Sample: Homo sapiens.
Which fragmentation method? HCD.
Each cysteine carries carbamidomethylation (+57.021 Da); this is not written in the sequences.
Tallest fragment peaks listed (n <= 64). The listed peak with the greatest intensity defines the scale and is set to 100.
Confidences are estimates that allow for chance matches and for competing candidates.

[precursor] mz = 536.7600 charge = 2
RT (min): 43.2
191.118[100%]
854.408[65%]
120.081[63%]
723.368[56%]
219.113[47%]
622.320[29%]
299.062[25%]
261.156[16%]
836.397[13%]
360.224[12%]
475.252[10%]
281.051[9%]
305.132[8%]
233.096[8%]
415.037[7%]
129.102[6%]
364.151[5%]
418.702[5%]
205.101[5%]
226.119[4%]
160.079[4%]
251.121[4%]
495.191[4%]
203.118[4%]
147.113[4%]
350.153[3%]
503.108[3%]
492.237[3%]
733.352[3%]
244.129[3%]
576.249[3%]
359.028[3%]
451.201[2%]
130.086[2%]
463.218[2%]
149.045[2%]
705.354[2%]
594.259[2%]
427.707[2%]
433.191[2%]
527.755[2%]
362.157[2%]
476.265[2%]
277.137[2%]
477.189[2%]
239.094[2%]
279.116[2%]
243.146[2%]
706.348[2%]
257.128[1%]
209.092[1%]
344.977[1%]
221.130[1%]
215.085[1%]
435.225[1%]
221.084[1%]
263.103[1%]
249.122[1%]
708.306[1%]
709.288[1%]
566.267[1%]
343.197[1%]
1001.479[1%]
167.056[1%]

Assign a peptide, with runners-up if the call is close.
#1 AFMTFDVNK	99%

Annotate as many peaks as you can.
y1 (147.11); y2 (261.16); y3 (360.22); y4 (475.25); y5 (622.32); y6 (723.37); y7 (854.41); y7^2 (427.71); y8 (1001.48); b2 (219.11); b3 (350.15); b4 (451.20); y1-18 (129.10); y1-17 (130.09); y2-18 (243.15); y2-17 (244.13); y3-17 (343.20); y6-18 (705.35); y6-17 (706.35); y7-18 (836.40); y7-18^2 (418.70); y8-18^2 (492.24); b4-18 (433.19); a2 (191.12); parent-18^2 (527.76); int. MT-28 (205.10); int. MT-18 (215.09); int. TF-28 (221.13); int. MT (233.10); int. TF (249.12); int. FM-28 (251.12); int. FD (263.10); int. FM (279.12); int. TFD (364.15); int. TFDV (463.22); int. MTFD (495.19); imm(F) (120.08)

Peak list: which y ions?
y1, y2, y3, y4, y5, y6, y7 and y8.

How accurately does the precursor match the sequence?
Calculated m/z: 536.7602; error: -0.4 ppm.

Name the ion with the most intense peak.
m/z 191.118 = a2; the first 2 residues (AF), charge 1+, minus CO.